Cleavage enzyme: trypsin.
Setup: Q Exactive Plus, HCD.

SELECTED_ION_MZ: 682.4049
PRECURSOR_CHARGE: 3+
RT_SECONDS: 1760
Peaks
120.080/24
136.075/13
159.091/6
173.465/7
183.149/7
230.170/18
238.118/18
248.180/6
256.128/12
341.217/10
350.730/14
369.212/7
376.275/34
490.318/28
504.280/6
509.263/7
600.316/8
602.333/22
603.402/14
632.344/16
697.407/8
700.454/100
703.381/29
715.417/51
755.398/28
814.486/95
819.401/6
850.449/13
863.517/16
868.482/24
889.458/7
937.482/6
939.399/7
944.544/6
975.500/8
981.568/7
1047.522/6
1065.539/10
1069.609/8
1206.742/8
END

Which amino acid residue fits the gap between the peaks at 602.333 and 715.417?
The observed gap, 113.084, agrees with the residue mass of leucine or isoleucine (L/I), 113.084.

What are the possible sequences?
(+229.16)-EAATLVPTGLYPLNK(+229.16)
Confidence in the match: confident, 99%
Lower-ranked matches: none

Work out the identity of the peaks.
136.08 is immonium Y | 230.17 is tag ion | 238.12 is int(PTG-H2O) | 256.13 is int(PTG) | 350.73 is y(4)++ | 369.21 is int(PTGL) | 376.28 is y(1) | 490.32 is y(2) | 602.33 is b(4) | 603.40 is y(3) | 697.41 is b(5)-H2O | 700.45 is y(4) | 715.42 is b(5) | 814.49 is b(6) | 863.52 is y(5) | 1069.61 is b(9)

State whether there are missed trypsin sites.
No.

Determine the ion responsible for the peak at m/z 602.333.
What appears at m/z 602.333 is b(4), namely the first 4 residues (EAAT), charge 1+.

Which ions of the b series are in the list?
b4, b5, b6 and b9.